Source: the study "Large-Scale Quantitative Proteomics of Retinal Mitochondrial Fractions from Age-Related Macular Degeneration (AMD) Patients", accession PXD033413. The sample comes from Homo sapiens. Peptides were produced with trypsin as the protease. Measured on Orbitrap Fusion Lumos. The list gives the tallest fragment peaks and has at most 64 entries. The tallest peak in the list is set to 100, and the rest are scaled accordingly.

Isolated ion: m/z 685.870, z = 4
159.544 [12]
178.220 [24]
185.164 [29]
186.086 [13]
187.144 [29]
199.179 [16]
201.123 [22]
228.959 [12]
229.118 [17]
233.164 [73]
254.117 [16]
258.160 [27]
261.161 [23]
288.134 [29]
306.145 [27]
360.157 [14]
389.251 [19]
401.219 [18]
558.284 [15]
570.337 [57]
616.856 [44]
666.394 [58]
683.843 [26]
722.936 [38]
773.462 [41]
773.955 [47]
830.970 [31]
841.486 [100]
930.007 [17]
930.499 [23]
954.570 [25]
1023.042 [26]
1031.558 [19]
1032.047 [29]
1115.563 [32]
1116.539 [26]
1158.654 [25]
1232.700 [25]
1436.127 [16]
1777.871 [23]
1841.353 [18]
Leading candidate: FIGFTLGQDTDTLVGLPRPIHESVK (very likely)
Modifications: none | Chemical formula: C125H198N32O37 | Explained intensity: 42% | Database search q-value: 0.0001 | Source protein: Striatin-interacting protein 2 (STRIP2, Q9ULQ0) | Position in protein: 440-464
Peak labels: 233.164 = a2, 666.394 = y12^2, 616.856 = y11^2, 773.462 = y14^2, 722.936 = y13^2, 830.970 = y15^2, 288.134 = internal-GFT-H2O, 306.145 = internal-GFT, 1023.042 = y19-NH3^2, 1158.654 = y10-NH3, 1232.700 = y11, 261.161 = b2, 930.499 = y17-NH3^2, 1031.558 = y19^2, 930.007 = y17-H2O^2